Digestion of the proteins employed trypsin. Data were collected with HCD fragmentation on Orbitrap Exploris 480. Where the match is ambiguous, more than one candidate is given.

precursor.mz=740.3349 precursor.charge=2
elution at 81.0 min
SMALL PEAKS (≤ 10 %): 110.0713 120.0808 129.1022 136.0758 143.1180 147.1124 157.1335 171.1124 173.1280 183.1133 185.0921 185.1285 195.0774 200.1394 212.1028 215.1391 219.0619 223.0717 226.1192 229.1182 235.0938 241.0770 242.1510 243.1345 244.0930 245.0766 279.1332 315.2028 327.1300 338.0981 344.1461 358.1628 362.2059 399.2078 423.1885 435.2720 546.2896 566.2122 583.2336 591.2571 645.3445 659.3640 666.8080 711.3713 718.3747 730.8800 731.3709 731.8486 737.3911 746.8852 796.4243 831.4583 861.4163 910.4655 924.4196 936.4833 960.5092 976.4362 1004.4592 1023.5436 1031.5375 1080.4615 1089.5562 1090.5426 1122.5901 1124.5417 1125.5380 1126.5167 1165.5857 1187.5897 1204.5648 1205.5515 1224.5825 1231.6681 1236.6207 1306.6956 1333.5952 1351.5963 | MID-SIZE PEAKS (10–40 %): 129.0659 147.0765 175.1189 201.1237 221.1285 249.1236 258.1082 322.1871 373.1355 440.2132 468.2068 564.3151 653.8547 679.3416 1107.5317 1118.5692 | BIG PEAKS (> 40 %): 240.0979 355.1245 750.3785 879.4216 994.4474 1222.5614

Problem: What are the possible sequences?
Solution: EQDLDEADELFR
Assignment confidence: 0.99
Competing matches: n/a

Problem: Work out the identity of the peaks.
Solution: 175.1189 is y1; 322.1871 is y2; 435.2720 is y3; 564.3151 is y4; 679.3416 is y5; 750.3785 is y6; 879.4216 is y7; 440.2132 is y7²⁺; 994.4474 is y8; 1107.5317 is y9; 1222.5614 is y10; 258.1082 is b2; 373.1355 is b3; 861.4163 is y7-H2O; 976.4362 is y8-H2O; 1333.5952 is y11-NH3; 666.8080 is y11-H2O²⁺; 240.0979 is b2-H2O; 355.1245 is b3-H2O; 468.2068 is b4-H2O; 583.2336 is b5-H2O; 201.1237 is int DL-CO; 215.1391 is int EL-CO; 229.1182 is int DL; 243.1345 is int EL; 244.0930 is int QD; 245.0766 is int DE; 344.1461 is int DLD; 358.1628 is int LDE; 120.0808 is F immonium

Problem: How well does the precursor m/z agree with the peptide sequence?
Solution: The error is +1.8 ppm, given a calculated m/z of 740.3335.

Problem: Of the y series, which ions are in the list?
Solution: y1, y2, y3, y4, y5, y6, y7, y8, y9 and y10.

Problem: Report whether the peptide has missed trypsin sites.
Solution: The peptide contains none.